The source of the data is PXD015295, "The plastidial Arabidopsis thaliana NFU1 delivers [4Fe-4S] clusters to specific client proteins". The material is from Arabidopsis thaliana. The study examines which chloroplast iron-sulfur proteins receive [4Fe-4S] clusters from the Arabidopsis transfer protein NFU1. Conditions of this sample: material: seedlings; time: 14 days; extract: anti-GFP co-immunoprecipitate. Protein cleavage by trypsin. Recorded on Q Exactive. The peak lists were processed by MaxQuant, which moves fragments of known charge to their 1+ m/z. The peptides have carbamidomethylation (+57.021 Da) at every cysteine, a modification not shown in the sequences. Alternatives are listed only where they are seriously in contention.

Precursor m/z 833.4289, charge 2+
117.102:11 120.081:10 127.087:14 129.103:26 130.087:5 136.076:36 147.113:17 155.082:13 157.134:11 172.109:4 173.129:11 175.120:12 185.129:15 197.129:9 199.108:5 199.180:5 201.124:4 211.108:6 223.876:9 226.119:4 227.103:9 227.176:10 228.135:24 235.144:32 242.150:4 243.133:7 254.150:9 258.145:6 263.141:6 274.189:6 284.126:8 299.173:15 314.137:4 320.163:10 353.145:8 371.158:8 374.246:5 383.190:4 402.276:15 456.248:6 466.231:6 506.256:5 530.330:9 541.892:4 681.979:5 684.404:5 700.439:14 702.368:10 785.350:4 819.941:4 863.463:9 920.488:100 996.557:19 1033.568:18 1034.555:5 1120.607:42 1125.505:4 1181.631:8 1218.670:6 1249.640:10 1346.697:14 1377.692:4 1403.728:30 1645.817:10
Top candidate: YVGPESIGM[+31.9898]GIQAAIK
Estimated probability: 0.90
Other contenders: none found
Modified residues: dioxidation on M9
Elemental formula: C73H120N18O24S
Theoretical neutral mass: 1664.8444 Da
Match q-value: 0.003
Order taken from the database: Y1-V2, G10-I11, A13-I15
Marked peaks: 147.11 y1, 402.28 y4, 530.33 y5, 700.44 y7, 863.46 y8, 920.49 y9, 1033.57 y10, 1120.61 y11, 1249.64 y12, 1346.70 y13, 1403.73 y14, 702.37 y14^2, 263.14 b2, 320.16 b3, 129.10 y1-18, 130.09 y1-17, 235.14 a2, 127.09 int(GP-28), 155.08 int(GP), 157.13 int(AI-28), 173.13 int(SI-28), 185.13 int(AI), 199.11 int(PE-28), 201.12 int(SI), 227.10 int(PE), 242.15 int(IQ), 254.15 int(VGP), 258.15 int(SIG), 284.13 int(GPE), 299.17 int(GIQ), 314.14 int(PES), 371.16 int(GPES), 136.08 imm Y